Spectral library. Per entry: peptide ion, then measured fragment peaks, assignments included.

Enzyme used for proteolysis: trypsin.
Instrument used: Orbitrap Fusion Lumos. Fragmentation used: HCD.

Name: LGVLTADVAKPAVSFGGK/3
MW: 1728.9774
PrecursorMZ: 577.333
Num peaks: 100
120.081 21 imm(F)
126.092 14
127.105 5
128.108 34
129.103 31 y1-H2O
130.087 5 y1-NH3
134.119 6
136.076 19
143.100 10
143.118 10 a2
144.103 42
147.113 11 y1
149.111 6
150.114 11
152.130 8
164.158 7
171.113 28 b2
173.453 7
175.119 6
178.109 11
178.129 5
180.152 7
181.156 11
185.165 17 VL-CO internal
187.145 7 LT-CO internal
194.132 10
197.129 6 LT-H2O internal
199.181 9
200.140 9 AK internal
201.124 6
204.135 8 y2
208.147 7
208.211 5
209.151 10
209.215 7
213.160 8 VL internal
215.140 8 LT internal
217.137 11
225.161 13
231.126 6
232.129 6
237.146 6
238.149 7
261.157 10 y3
270.182 36 b3
279.135 7
288.120 9 TAD internal
289.151 11 y6-NH3 2+
290.155 13
355.271 7
371.230 8 GVLT internal
377.251 5
378.254 10
379.258 12
381.712 8 y8 2+
387.189 6 TADV internal
401.204 6 LTAD internal
408.226 6 y4
408.257 5
458.226 6
495.258 11 y5
515.854 13
516.353 16
517.347 8
530.813 7 y11 2+
575.406 10
588.327 14 y12 2+
623.845 22 y13 2+
630.423 9
633.437 10
634.439 11
665.365 6 y7
674.369 93 y14 2+
692.364 6
714.429 6
715.432 7
722.405 6 y15-NH3 2+
730.911 100 y15 2+
748.527 9
749.531 13
750.534 15
751.537 16
762.416 60 y8
780.445 26 y16 2+
786.470 5
787.471 12
808.956 81 y17 2+
859.513 5
860.518 8
861.520 11
873.506 6
890.511 15 y9
908.471 5
913.637 6
920.559 6
930.637 6
961.548 23 y10
979.623 6
1060.617 5 y11
1175.643 6 y12
Est. probability: 99%

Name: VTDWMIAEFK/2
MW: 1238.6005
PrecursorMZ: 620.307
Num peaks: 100
86.097 31 imm(L/I)
88.058 5
88.094 6
89.107 4
90.110 33
91.114 48
98.097 8
105.085 4
107.063 5
110.072 5
114.085 5
115.088 6
120.081 33 imm(F)
126.092 15
127.105 5
128.108 69
129.103 15 y1-H2O
130.087 9 y1-NH3
133.116 5
134.119 9
135.103 4
136.076 12
138.092 9
144.103 24
147.113 18 y1
149.138 4
150.142 4
151.127 4
152.130 10
155.118 8
157.134 7 IA-CO internal
159.092 37 imm(W)
164.157 4
165.161 4
169.126 6
171.077 5
173.129 100 a2
173.456 4
175.119 8
180.152 10
181.156 17
183.113 17 b2-H2O
183.150 8
185.129 4 IA internal
185.165 5
189.088 5 TD-CO internal
200.140 4
201.124 66 b2
203.150 4
205.156 4
206.160 4
208.167 5
208.211 5
209.151 5
211.145 6
215.140 6
217.083 11 TD internal
223.166 4
224.170 5
235.109 4
243.135 4
263.103 4
274.120 16 DW-CO internal
284.103 4
294.182 43 y2
298.141 25 b3-H2O
302.115 19 DW internal
314.172 4 IAE internal
316.151 24 b3
318.128 5 WM internal
403.163 12 TDW internal
405.215 11 y3-H2O
423.225 17 y3
433.156 13 DWM internal
445.213 5 MIAE internal
454.225 4 y7-NH3 2+
462.738 4 y7 2+
474.237 15 a4
494.263 51 y4
502.232 8 b4
534.204 7 TDWM internal
546.240 5 DWMI internal
565.300 16
589.347 5
607.347 56 y5
617.276 5
633.272 5 b5
647.288 4
703.393 6
718.323 4
738.388 70 y6
746.321 6
750.392 4
812.487 6
832.429 4
836.386 5
919.454 7
924.466 43 y7
1039.494 76 y8
1140.541 27 y9
Est. probability: 99%